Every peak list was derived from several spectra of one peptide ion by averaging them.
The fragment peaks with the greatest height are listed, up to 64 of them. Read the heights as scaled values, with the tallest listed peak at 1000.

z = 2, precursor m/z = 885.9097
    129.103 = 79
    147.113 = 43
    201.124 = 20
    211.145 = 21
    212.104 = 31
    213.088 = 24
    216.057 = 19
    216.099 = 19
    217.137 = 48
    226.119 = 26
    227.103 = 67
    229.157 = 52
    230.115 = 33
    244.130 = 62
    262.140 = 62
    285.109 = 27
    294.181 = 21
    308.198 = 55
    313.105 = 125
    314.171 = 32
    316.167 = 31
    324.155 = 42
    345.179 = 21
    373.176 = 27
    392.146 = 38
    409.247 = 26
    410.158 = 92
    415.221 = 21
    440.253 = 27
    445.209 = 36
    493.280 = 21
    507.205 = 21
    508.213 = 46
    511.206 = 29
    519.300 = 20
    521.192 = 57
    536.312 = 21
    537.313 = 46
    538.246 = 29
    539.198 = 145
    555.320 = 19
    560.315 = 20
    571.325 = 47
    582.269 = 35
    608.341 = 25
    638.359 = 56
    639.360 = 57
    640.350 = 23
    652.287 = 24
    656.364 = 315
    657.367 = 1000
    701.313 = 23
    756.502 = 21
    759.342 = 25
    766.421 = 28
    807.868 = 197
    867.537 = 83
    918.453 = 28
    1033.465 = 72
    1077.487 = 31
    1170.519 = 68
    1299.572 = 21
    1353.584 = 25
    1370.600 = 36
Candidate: GVPFAEHGQFYFEDK - 99%
Formula: C84H111N19O24
Explained intensity: 23%
Stretches of unproven order: G1-V2, G8-F10, F12-E13
Assignments: 807.87 is y13^2, 129.10 is a2, 1033.47 is y8, 1170.52 is y9, 262.14 is y2, 244.13 is y2-H2O, 147.11 is y1, 392.15 is internal FED, 445.21 is internal PFAE, 1370.60 is y11, 582.27 is internal PFAEH, 316.17 is internal PFA, 538.25 is y4, 373.18 is y3-H2O, 1353.58 is y11-NH3, 759.34 is y12^2, 701.31 is y5, 1299.57 is y10

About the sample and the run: The sample derives from Escherichia coli. Precursors were fragmented using HCD.